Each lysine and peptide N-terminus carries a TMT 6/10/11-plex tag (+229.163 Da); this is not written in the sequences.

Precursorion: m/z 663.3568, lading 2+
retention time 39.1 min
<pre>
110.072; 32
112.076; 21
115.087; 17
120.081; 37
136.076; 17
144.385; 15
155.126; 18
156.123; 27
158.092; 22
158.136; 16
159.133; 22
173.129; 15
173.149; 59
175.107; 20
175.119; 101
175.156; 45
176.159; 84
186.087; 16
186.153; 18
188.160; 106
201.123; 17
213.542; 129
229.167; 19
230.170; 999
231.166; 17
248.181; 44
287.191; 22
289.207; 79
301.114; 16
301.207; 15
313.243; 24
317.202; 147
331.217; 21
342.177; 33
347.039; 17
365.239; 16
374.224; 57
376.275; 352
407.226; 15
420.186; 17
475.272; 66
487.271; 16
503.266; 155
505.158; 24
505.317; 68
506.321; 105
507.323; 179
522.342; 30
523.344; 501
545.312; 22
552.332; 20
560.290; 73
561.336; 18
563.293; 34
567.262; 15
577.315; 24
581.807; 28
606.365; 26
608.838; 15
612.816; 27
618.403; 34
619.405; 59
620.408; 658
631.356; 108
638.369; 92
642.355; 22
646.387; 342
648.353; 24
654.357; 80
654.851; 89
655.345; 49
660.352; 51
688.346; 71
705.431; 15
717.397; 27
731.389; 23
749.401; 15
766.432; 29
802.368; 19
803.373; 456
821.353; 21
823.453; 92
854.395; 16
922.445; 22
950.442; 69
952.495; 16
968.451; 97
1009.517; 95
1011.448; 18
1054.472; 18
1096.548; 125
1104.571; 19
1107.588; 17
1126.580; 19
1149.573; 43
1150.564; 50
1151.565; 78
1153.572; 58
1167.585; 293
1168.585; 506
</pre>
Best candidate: SGEGQDFK
Probability: 99%
Other contenders: nothing close
Molecular formula: C52[13C]8H94N12[15N]2O19; Precursor mass error: -2.9 ppm; Backbone bonds with an ion: 7 of 7; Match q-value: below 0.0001; Organism: Equus caballus; Observed mass: 1324.699 Da
Explained peaks: 120.08 [imm. F], 230.17 [cleaved tag], 289.21 [a1], 301.11 [internal GQD], 317.20 [b1], 374.22 [b2], 376.28 [y1], 475.27 [a3], 503.27 [b3], 506.32 [y2-NH3], 523.34 [y2], 560.29 [b4], 638.37 [y3], 654.36 [prec-H2O²⁺], 654.85 [prec-NH3²⁺], 660.35 [a5], 688.35 [b5], 749.40 [y4-NH3], 766.43 [y4], 803.37 [b6], 823.45 [y5], 922.45 [a7], 950.44 [b7], 952.50 [y6], 1009.52 [y7]

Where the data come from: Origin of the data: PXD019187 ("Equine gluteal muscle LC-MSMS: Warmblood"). The sample was prepared from Equus caballus. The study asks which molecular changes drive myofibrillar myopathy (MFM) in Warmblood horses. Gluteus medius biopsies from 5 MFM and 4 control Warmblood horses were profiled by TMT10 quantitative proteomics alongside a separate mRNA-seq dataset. Recorded for this sample: strain: Warmblood; material: gluteus medius muscle; mixed groups: myofibrillar myopathy and control horses in one TMT10 set; extract: RIPA buffer protein extract, tryptic peptides. enzyme=trypsin. Measured on Q Exactive HF.